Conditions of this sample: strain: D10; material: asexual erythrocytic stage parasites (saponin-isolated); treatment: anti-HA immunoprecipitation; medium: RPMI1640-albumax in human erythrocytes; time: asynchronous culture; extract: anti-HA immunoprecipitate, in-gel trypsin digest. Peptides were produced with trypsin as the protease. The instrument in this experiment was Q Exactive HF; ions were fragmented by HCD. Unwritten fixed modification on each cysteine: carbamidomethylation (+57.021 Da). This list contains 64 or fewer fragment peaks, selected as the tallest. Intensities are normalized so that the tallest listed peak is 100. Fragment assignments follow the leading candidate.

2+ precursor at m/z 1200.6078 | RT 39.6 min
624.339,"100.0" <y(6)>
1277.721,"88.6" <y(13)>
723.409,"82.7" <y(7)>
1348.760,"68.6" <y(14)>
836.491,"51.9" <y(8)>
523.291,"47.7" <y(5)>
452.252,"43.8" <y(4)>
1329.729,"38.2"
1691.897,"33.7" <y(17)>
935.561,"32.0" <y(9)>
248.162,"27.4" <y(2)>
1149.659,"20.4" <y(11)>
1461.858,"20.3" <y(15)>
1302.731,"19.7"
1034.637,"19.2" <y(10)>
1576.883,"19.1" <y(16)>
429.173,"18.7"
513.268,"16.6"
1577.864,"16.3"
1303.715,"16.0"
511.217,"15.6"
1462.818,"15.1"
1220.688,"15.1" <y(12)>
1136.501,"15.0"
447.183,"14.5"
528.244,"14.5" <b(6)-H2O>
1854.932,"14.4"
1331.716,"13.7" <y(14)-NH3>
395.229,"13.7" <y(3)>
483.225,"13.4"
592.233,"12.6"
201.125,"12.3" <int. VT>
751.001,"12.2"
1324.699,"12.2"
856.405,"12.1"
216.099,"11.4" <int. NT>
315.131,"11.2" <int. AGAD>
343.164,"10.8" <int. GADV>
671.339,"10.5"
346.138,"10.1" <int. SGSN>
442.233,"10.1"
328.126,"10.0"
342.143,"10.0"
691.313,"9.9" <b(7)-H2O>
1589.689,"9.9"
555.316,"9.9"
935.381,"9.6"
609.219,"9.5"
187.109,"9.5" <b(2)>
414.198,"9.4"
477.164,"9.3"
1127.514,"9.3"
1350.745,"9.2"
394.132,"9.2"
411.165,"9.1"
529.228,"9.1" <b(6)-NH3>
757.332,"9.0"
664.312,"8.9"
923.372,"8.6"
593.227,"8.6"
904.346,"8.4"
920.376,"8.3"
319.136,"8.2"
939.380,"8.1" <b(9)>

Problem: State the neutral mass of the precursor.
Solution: 2399.201 Da, calculated as (m/z − 1.00728) × 2.

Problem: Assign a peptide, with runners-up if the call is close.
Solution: VSGSNTYDDLAGADVVIVTAGFTK
Confidence: strong, 90%